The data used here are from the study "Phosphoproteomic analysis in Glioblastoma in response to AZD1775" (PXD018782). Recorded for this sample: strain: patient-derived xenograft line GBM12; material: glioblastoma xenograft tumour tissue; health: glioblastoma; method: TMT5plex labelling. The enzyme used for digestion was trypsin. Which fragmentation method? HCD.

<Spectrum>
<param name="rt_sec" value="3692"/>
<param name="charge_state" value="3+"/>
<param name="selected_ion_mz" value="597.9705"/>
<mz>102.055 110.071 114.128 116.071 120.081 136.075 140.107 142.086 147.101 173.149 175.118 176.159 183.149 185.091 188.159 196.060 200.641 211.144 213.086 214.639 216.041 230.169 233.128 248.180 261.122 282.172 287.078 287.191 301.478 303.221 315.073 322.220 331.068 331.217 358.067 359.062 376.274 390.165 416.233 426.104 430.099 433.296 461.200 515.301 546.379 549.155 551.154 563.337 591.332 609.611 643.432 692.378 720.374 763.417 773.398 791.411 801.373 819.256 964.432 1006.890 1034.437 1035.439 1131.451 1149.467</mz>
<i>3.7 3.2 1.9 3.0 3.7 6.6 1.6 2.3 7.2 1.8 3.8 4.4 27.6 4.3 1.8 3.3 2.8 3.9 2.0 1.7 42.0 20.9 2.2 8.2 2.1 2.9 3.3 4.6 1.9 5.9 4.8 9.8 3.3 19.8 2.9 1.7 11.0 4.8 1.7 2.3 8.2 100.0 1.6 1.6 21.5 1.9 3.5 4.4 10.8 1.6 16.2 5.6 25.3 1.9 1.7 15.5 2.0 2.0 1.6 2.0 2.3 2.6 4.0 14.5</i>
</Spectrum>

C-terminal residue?
It is lysine (K).

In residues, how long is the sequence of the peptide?
Length: 11 residues.

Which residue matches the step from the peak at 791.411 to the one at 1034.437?
They sit 243.026 apart, and that matches tyrosine (Y) with phosphorylation (residue mass 243.030).

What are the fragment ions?
imm(E) (102.055), imm(Y) (136.075), internal-PI-CO (183.149), internal-DP-CO (185.091), internal-PI (211.144), internal-DP (213.086), imm(Y(ph)) (216.041), whole tag (230.169), internal-PY-CO (233.128), internal-PY (261.122), internal-AY[+79.9663]-CO (287.078), a1 (303.221), internal-AY[+79.9663] (315.073), y4(2+) (322.220), internal-Y[+79.9663]D-CO (331.068), b1 (331.217), internal-Y[+79.9663]D (359.062), y1 (376.274), internal-PYE (390.165), internal-AY[+79.9663]D (430.099), y2 (433.296), internal-PYEA (461.200), y3 (546.379), a3 (563.337), b3 (591.332), y4 (643.432), a4 (692.378), b4 (720.374), a5 (763.417), b5-H2O (773.398), b5 (791.411), internal-PYEAY[+79.9663]D (819.256), b6 (1034.437), b6 13C (1035.439), b7-H2O (1131.451), b7 (1149.467)

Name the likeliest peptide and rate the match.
{"[+229.1629]-TPYEAY[+79.9663]DPIGK[+229.1629]": 0.99}

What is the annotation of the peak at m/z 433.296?
m/z 433.296 corresponds to y2, i.e. the last 2 residues (GK), charge 1+.

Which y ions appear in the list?
y1, y2, y3 and y4.

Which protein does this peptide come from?
Kin of IRRE-like protein 1 (KIRREL1, Q96J84), residues 719 to 729.